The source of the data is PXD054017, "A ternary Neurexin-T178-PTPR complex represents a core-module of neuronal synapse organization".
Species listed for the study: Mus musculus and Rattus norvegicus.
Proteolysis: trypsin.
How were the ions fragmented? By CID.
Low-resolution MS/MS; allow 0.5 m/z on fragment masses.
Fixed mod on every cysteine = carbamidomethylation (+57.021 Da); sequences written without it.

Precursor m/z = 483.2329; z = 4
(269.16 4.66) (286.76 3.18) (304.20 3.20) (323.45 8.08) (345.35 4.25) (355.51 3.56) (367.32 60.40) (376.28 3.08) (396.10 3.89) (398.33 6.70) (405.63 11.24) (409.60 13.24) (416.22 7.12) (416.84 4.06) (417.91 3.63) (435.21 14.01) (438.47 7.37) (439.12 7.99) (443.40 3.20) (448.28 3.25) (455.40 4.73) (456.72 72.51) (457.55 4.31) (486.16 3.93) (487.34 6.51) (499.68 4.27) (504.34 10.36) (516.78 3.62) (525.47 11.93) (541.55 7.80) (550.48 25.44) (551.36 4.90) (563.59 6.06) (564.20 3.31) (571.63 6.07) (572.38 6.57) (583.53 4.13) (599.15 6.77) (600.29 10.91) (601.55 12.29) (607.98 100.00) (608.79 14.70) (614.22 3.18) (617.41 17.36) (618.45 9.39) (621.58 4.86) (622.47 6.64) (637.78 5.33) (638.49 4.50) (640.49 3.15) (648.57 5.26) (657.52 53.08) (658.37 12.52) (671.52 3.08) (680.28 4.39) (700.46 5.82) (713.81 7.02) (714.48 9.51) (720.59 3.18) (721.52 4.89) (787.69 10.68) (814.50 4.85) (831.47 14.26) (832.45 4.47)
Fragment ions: 304.20 y2 +ER, 435.21 y3 +M, 572.38 y4 +H, 607.98 y9(2+), 657.52 y10(2+) +V, 713.81 y11(2+) +L, 787.69 y12(2+) +F, 525.47 y12(3+), 601.55 y14(3+) +LD, 504.34 b4, 617.41 b5 +L, 600.29 b5-NH3, 367.32 y8(3+) or b9(3+), 550.48 b9(2+) or y8(2+), 831.47 b7 or y6, 618.45 b5 M+1
Top candidate: KLDFLVDMHMQHMER
Posterior probability: 99%
Modified residues: none
Calculated monoisotopic mass: 1928.9059 Da
Share of listed intensity explained: 52%
Bonds covered: 8 of 14
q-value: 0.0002